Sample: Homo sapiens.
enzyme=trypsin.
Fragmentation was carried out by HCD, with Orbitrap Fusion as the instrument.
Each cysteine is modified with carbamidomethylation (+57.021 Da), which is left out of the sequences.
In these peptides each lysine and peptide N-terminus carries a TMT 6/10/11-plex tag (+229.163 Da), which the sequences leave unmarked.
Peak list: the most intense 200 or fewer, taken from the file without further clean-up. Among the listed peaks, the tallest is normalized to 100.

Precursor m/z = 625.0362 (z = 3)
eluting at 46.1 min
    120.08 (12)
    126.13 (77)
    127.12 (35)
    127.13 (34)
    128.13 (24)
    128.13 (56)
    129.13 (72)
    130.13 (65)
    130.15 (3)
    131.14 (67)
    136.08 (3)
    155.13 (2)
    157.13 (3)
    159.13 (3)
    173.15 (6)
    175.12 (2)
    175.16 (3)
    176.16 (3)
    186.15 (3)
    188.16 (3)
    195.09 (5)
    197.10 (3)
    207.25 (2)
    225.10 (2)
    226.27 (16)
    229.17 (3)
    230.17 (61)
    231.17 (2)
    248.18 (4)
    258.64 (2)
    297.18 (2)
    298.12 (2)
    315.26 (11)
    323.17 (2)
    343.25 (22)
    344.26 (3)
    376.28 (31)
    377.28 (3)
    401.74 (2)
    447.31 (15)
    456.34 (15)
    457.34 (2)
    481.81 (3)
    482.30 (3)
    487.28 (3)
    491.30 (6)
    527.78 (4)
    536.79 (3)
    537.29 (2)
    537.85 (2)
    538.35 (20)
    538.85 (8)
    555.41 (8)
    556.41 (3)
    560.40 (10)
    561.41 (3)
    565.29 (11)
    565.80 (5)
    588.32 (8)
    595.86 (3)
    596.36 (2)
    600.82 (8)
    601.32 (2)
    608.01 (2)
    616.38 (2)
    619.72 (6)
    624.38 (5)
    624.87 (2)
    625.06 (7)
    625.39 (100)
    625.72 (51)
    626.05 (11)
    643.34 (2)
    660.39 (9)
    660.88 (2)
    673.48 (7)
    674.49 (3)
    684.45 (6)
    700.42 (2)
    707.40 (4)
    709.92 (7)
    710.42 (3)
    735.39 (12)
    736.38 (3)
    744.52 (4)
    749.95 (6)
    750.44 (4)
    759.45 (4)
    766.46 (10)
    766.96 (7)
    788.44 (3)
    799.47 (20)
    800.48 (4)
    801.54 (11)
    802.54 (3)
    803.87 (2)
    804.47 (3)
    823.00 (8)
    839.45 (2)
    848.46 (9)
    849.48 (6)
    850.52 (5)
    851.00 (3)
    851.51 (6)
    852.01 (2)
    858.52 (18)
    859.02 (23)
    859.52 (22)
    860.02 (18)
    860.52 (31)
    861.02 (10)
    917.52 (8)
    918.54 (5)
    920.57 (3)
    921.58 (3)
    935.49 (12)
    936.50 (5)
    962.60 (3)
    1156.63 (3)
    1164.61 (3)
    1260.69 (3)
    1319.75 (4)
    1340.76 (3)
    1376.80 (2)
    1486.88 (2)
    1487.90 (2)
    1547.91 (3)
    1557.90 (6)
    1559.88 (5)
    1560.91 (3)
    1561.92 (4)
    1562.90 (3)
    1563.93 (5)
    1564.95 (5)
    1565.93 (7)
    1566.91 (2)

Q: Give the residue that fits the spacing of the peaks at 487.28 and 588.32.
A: With a residue mass of 101.05, threonine (T) matches the gap of 101.04.

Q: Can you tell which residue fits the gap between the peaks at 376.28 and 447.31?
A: Subtraction gives 71.03, which matches the residue mass of alanine (A) (71.04).

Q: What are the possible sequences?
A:
1) EQTFLSHGALLAK (99%)

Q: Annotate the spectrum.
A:
376.28 y1
447.31 y2
560.40 y3
673.48 y4
744.52 y5
801.54 y6
487.28 b2
588.32 b3
735.39 b4
848.46 b5
935.49 b6
536.79 b7²⁺
565.29 b8²⁺
600.82 b9²⁺
921.58 y7-NH3
527.78 b7-H2O²⁺
707.40 a4
120.08 immonium F
230.17 whole tag
126.13 reporter
127.12 reporter
127.13 reporter
128.13 reporter
128.13 reporter
129.13 reporter
130.13 reporter
130.15 reporter
131.14 reporter
231.17 whole tag isotope
377.28 y1 isotope
537.29 b7²⁺ isotope
561.41 y3 isotope
565.80 b8²⁺ isotope
601.32 b9²⁺ isotope
674.49 y4 isotope
802.54 y6 isotope
936.50 b6 isotope

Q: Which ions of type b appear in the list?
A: b2, b3, b4, b5, b6, b7, b8 and b9.

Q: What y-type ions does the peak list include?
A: y1, y2, y3, y4, y5 and y6.

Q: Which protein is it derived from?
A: All trans-polyprenyl-diphosphate synthase PDSS2 (PDSS2, Q86YH6), residues 249 to 261.